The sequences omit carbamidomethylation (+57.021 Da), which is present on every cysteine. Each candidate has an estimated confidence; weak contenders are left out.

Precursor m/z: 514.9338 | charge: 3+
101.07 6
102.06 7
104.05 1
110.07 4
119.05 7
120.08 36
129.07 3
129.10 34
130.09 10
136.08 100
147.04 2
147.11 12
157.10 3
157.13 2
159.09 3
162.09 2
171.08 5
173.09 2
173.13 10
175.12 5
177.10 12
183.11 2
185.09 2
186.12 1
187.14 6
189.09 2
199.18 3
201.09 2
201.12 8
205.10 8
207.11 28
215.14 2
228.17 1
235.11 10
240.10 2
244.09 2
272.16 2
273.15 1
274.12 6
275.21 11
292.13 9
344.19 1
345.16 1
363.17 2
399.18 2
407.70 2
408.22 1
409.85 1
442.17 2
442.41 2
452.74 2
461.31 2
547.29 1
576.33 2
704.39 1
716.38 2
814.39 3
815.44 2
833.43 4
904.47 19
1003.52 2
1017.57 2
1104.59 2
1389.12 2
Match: YAGFSLAEQDSVKK
Posterior probability: 99%
PTMs: none
Calculated monoisotopic mass: 1541.7726 Da
Mass error: +4.5 ppm
Matched intensity: 84%
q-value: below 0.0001
Order not shown by the fragments: Y1-A2, S11-V12
Assigned peaks: y1+ +K at 147.11, y2+ +K at 275.21, y4+ +SV at 461.31, y5+ +D at 576.33, y6+ +Q at 704.39, y7+ +E at 833.43, y8+ +A at 904.47, y8++ at 452.74, y9+ +L at 1017.57, y10+ +S at 1104.59, b2+ +YA at 235.11, b3+ +G at 292.13, y1-H2O+ at 129.10, y1-NH3+ at 130.09, y6-NH3++ at 344.19, y7-H2O+ at 815.44, y7-H2O++ at 408.22, b3-H2O+ at 274.12, a2+ at 207.11, AG internal at 129.07, AE-CO internal at 173.09, SL-CO internal at 173.13, GF-CO internal at 177.10, SL-H2O internal at 183.11, AE internal at 201.09, SL internal at 201.12, GF internal at 205.10, VK internal at 228.17, QD internal at 244.09, SLA internal at 272.16, AGFS internal at 363.17, imm. Q at 101.07, imm. E at 102.06, imm. F at 120.08, imm. Y at 136.08

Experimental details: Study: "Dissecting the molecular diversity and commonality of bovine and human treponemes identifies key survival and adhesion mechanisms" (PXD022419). Experimental condition: material: cell pellet. Peptides were produced with trypsin as the protease. The measurements were made on Q Exactive.